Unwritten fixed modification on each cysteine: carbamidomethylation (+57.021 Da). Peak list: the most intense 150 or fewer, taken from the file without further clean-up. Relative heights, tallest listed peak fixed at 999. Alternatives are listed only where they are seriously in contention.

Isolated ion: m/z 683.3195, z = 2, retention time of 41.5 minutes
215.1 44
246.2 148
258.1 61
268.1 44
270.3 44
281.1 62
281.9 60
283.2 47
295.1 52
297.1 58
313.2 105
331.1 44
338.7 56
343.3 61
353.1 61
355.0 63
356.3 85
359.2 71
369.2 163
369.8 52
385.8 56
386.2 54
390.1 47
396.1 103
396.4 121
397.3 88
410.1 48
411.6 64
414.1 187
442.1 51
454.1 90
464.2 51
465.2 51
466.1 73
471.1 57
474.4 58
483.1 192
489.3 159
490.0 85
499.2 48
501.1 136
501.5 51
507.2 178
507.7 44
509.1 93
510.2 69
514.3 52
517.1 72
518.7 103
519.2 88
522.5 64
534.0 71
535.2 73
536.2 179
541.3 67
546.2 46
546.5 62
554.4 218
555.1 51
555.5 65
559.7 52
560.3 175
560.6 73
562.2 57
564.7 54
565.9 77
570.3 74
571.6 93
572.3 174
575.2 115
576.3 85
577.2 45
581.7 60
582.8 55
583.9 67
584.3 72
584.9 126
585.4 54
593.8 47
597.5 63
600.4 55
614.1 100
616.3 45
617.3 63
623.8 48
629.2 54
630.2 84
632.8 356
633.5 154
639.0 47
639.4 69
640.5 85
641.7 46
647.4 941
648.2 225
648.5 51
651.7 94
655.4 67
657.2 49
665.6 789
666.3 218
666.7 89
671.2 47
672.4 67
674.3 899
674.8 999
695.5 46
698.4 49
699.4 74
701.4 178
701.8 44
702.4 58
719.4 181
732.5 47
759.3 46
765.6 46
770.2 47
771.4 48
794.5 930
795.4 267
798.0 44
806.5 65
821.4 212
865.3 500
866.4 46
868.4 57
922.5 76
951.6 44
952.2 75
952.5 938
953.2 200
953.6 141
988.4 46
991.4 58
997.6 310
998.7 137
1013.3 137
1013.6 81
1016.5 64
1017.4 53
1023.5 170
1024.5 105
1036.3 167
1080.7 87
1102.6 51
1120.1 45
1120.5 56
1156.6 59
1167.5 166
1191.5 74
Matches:
1) TPSGASAFSANEAR - 99%
Formula: C56H88N18O22 | Error: -5.6 ppm | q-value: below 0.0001 | Source protein: DUF4097 domain-containing protein (AB1Y20_017617, A0AB34JPL1) | Location: 343-356 | Protein's organism: Prymnesium parvum | Observed mass: 1364.624 Da | Stretches of unproven order: none
Fragment matches:
246.2	y2
258.1	a3
268.1	b3-H2O
386.2	a5
396.1	b5-H2O
414.1	b5
483.1	b6-H2O
489.3	y4
501.1	b6
560.3	y5
572.3	b7
632.8	y13^2
647.4	y6
648.2	y6+i
674.3	precursor-H2O^2
701.4	b8-H2O
719.4	b8
794.5	y7
795.4	y7+i
806.5	b9
865.3	y8
866.4	y8+i
952.5	y9
991.4	b11
1023.5	y10
1024.5	y10+i
1080.7	y11
1120.5	b12
1167.5	y12
1191.5	b13

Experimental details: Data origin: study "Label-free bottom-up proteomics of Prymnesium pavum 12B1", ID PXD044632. Sampled organism(s): Prymnesium parvum. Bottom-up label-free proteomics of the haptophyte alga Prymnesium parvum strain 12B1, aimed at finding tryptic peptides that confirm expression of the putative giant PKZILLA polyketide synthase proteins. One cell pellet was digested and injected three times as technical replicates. Experimental condition: strain: 12B1; material: lyophilized cell pellet; extract: tryptic peptides (urea/SDS lysate). Digestion enzyme: trypsin. Spectra were recorded on Orbitrap Fusion using CID fragmentation. The fragment scans are low resolution (about ±0.5 m/z).